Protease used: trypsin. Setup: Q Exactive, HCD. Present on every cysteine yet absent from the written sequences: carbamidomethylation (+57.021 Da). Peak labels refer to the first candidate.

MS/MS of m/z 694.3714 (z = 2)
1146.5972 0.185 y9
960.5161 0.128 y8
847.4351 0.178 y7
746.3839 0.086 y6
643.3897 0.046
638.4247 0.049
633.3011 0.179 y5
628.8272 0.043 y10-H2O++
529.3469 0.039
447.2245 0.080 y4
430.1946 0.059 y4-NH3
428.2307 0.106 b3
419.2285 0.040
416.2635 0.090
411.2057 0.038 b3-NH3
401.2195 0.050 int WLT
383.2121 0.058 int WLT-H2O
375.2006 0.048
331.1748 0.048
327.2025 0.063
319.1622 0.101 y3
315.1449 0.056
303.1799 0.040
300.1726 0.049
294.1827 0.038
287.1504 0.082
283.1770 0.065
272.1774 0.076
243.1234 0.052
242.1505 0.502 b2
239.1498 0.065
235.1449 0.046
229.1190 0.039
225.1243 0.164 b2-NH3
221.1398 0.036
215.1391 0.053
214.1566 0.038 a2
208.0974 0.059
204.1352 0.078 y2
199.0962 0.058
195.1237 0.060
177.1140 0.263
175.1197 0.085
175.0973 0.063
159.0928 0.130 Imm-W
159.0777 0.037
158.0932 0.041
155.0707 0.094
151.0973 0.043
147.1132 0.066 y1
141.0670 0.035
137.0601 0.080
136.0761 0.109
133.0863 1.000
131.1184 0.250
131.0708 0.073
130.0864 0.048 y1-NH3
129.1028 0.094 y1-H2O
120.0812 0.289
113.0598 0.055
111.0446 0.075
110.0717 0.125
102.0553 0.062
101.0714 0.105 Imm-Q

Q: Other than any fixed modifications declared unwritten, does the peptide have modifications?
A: The answer is no.

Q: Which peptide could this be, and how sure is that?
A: IQWLTLWQDGK
How sure: 0.99

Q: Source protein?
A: Monolignol oxidoreductase AtBBE-like 13 (At1g30760, Q93ZA3, Arabidopsis thaliana), residues 439 to 449; it is shared, with other genes numbering 3.